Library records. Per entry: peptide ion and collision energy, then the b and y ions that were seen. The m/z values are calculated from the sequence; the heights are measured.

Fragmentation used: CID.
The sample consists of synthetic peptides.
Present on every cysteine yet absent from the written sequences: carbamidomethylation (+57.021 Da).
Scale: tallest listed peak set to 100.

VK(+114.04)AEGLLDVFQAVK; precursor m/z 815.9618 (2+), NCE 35
ion 317.218: 4.0 <y3>
ion 342.214: 19.0 <b2>
ion 413.251: 14.0 <b3>
ion 445.277: 6.0 <y4>
ion 460.266: 1.0 <y8^2+>
ion 470.759: 6.0 <b8^2+>
ion 542.293: 12.0 <b4>
ion 545.319: 3.0 <y10^2+>
ion 592.345: 19.0 <y5>
ion 593.827: 4.0 <b10^2+>
ion 599.315: 6.0 <b5>
ion 609.840: 1.0 <y11^2+>
ion 645.359: 2.0 <y12^2+>
ion 657.856: 3.0 <b11^2+>
ion 691.414: 19.0 <y6>
ion 693.375: 7.0 <b12^2+>
ion 712.399: 23.0 <b6>
ion 742.909: 7.0 <b13^2+>
ion 766.428: 28.0 <y13^2+>
ion 806.441: 48.0 <y7>
ion 825.483: 9.0 <b7>
ion 919.525: 43.0 <y8>
ion 940.510: 13.0 <b8>
ion 1032.609: 12.0 <y9>
ion 1039.578: 14.0 <b9>
ion 1089.630: 44.0 <y10>
ion 1186.647: 7.0 <b10>
ion 1218.673: 37.0 <y11>
ion 1289.710: 100.0 <y12>
ion 1314.705: 6.0 <b11>
ion 1385.742: 5.0 <b12>
ion 1484.811: 9.0 <b13>

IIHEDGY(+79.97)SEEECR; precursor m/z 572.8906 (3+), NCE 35
ion 175.119: 7.0 <y1>
ion 227.175: 3.0 <b2>
ion 297.121: 7.0 <y4^2+>
ion 304.656: 2.0 <b5^2+>
ion 333.166: 2.0 <b6^2+>
ion 335.150: 34.0 <y2>
ion 361.642: 6.0 <y5^2+>
ion 364.234: 2.0 <b3>
ion 405.158: 31.0 <y6^2+>
ion 454.681: 22.0 <b7^2+>
ion 464.192: 72.0 <y3>
ion 493.277: 7.0 <b4>
ion 498.197: 36.0 <b8^2+>
ion 526.673: 8.0 <y7^2+>
ion 555.184: 98.0 <y8^2+>
ion 562.718: 100.0 <b9^2+>
ion 593.235: 92.0 <y4>
ion 608.304: 6.0 <b5>
ion 627.240: 63.0 <b10^2+>
ion 665.325: 10.0 <b6>
ion 677.219: 4.0 <y10^2+>
ion 691.761: 19.0 <b11^2+>
ion 722.277: 24.0 <y5>
ion 745.748: 7.0 <y11^2+>
ion 771.776: 13.0 <b12^2+>
ion 802.290: 5.0 <y12^2+>
ion 809.309: 24.0 <y6>
ion 908.355: 48.0 <b7>
ion 995.387: 9.0 <b8>
ion 1124.430: 10.0 <b9>
ion 1253.472: 1.0 <b10>

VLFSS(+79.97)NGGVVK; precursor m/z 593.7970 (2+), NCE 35
ion 213.160: 16.0 <b2>
ion 246.181: 9.0 <y2>
ion 287.171: 2.0 <y6^2+>
ion 345.250: 8.0 <y3>
ion 360.228: 7.0 <b3>
ion 370.671: 3.0 <y7^2+>
ion 402.271: 3.0 <y4>
ion 447.260: 9.0 <b4>
ion 459.293: 8.0 <y5>
ion 487.721: 100.0 <y9^2+>
ion 544.263: 58.0 <y10^2+>
ion 573.336: 14.0 <y6>
ion 614.259: 3.0 <b5>
ion 728.302: 5.0 <b6>
ion 740.334: 9.0 <y7>
ion 785.323: 2.0 <b7>
ion 827.366: 27.0 <y8>
ion 842.344: 1.0 <b8>
ion 941.413: 5.0 <b9>
ion 974.434: 58.0 <y9>
ion 1040.481: 11.0 <b10>
ion 1087.518: 2.0 <y10>

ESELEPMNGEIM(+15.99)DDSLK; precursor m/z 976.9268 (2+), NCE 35
ion 346.124: 2.0 <b3>
ion 459.209: 3.0 <b4>
ion 462.256: 2.0 <y4>
ion 577.283: 3.0 <y5>
ion 588.251: 13.0 <b5>
ion 683.305: 18.0 <y12^2+>
ion 724.318: 6.0 <y6>
ion 747.826: 3.0 <y13^2+>
ion 804.368: 3.0 <y14^2+>
ion 816.344: 2.0 <b7>
ion 837.402: 6.0 <y7>
ion 868.890: 3.0 <y15^2+>
ion 912.406: 10.0 <y16^2+>
ion 930.387: 6.0 <b8>
ion 966.445: 2.0 <y8>
ion 1023.466: 10.0 <y9>
ion 1116.451: 2.0 <b10>
ion 1137.509: 7.0 <y10>
ion 1229.535: 2.0 <b11>
ion 1268.550: 3.0 <y11>
ion 1365.603: 100.0 <y12>
ion 1376.571: 1.0 <b12>
ion 1494.645: 7.0 <y13>
ion 1607.729: 1.0 <y14>

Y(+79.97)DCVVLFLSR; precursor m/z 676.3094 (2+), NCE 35
ion 262.151: 28.0 <y2>
ion 359.064: 4.0 <b2>
ion 375.235: 80.0 <y3>
ion 417.266: 1.0 <y7^2+>
ion 497.281: 12.0 <y8^2+>
ion 519.095: 19.0 <b3>
ion 522.303: 82.0 <y4>
ion 554.795: 3.0 <y9^2+>
ion 618.163: 31.0 <b4>
ion 635.388: 100.0 <y5>
ion 717.231: 63.0 <b5>
ion 734.456: 62.0 <y6>
ion 830.315: 59.0 <b6>
ion 833.524: 18.0 <y7>
ion 977.384: 66.0 <b7>
ion 993.555: 7.0 <y8>
ion 1090.468: 39.0 <b8>
ion 1177.500: 7.0 <b9>

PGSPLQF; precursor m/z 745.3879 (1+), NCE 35
ion 242.114: 8.0 <b3>
ion 294.145: 22.0 <y2>
ion 339.166: 40.0 <b4>
ion 407.229: 4.0 <y3>
ion 452.250: 28.0 <b5>
ion 504.282: 78.0 <y4>
ion 580.309: 100.0 <b6>
ion 591.314: 25.0 <y5>
ion 648.335: 3.0 <y6>

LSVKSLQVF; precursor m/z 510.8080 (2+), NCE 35
ion 166.086: 37.0 <y1>
ion 201.123: 8.0 <b2>
ion 265.155: 36.0 <y2>
ion 300.192: 3.0 <b3>
ion 378.734: 26.0 <b7^2+>
ion 393.213: 11.0 <y3>
ion 410.750: 8.0 <y7^2+>
ion 428.287: 100.0 <b4>
ion 454.266: 2.0 <y8^2+>
ion 593.329: 5.0 <y5>
ion 628.403: 14.0 <b6>
ion 721.424: 11.0 <y6>
ion 756.461: 96.0 <b7>
ion 820.493: 17.0 <y7>
ion 855.530: 96.0 <b8>
ion 907.525: 4.0 <y8>

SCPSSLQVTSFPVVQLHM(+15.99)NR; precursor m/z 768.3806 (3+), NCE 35
ion 248.070: 5.0 <b2>
ion 632.271: 2.0 <b6>
ion 686.340: 74.0 <y5>
ion 722.872: 2.0 <y12^2+>
ion 760.329: 2.0 <b7>
ion 836.435: 8.0 <y14^2+>
ion 859.398: 1.0 <b8>
ion 892.977: 3.0 <y15^2+>
ion 936.493: 3.0 <y16^2+>
ion 980.009: 2.0 <y17^2+>
ion 1028.536: 100.0 <y18^2+>

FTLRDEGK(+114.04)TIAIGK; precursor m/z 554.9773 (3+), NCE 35
ion 204.134: 17.0 <y2>
ion 249.123: 12.0 <b2>
ion 301.697: 1.0 <y6^2+>
ion 317.218: 10.0 <y3>
ion 381.693: 2.0 <b6^2+>
ion 388.255: 28.0 <y4>
ion 410.203: 1.0 <b7^2+>
ion 422.766: 12.0 <y7^2+>
ion 451.277: 14.0 <y8^2+>
ion 501.340: 28.0 <y5>
ion 515.798: 20.0 <y9^2+>
ion 518.309: 7.0 <b4>
ion 531.272: 70.0 <b8^2+>
ion 573.312: 5.0 <y10^2+>
ion 581.796: 13.0 <b9^2+>
ion 602.387: 68.0 <y6>
ion 633.336: 29.0 <b5>
ion 638.338: 20.0 <b10^2+>
ion 651.362: 15.0 <y11^2+>
ion 673.857: 13.0 <b11^2+>
ion 707.904: 100.0 <y12^2+>
ion 730.399: 24.0 <b12^2+>
ion 758.910: 45.0 <b13^2+>
ion 762.378: 18.0 <b6>
ion 819.400: 11.0 <b7>
ion 844.525: 2.0 <y7>
ion 901.547: 1.0 <y8>
ion 1061.537: 2.0 <b8>